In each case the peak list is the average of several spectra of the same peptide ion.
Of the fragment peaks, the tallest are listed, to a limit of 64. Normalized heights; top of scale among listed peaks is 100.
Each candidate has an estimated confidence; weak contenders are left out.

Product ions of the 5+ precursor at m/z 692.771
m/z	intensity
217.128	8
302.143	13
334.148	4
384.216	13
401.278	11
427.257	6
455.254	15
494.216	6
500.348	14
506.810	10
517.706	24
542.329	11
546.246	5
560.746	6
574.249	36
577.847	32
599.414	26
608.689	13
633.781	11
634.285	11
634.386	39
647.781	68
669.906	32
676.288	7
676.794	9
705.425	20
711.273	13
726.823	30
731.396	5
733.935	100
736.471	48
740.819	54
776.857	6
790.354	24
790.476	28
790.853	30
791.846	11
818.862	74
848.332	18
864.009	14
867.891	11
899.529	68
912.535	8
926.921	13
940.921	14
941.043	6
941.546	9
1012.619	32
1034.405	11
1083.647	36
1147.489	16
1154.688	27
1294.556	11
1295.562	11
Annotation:
mz,ion
401.278,y3
500.348,y4
599.414,y5
736.471,y6
899.529,y7
1012.619,y8
506.810,y8(2+)
1083.647,y9
542.329,y9(2+)
1154.688,y10
577.847,y10(2+)
634.386,y11(2+)
669.906,y12(2+)
705.425,y13(2+)
733.935,y14(2+)
790.476,y15(2+)
864.009,y16(2+)
912.535,y17(2+)
608.689,y17(3+)
941.043,y18(2+)
711.273,b6
848.332,b7
1034.405,b8
517.706,b8(2+)
1147.489,b9
574.249,b9(2+)
1294.556,b10
647.781,b10(2+)
740.819,b11(2+)
494.216,b11(3+)
790.354,b12(2+)
818.862,b13(2+)
546.246,b13(3+)
940.921,b15(2+)
302.143,int. GPF
334.148,int. FW
790.853,b12(2+) M+1
941.546,y18(2+) M+1
1295.562,b10 M+1
Match: SHAWNDHWIFWVGPFIGAALAAIYHVVIIR - 99%
Mods: none
Formula: C170H239N43O36
Share of listed intensity explained: 86%
Bond coverage: 22 of 29
Protein: Aquaporin PIP1-5 (PIP1-5, Q9AR14)
Protein positions: 251-280
Species: Zea mays

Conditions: Organism of origin: Zea mays. Peptide fragmentation: CID.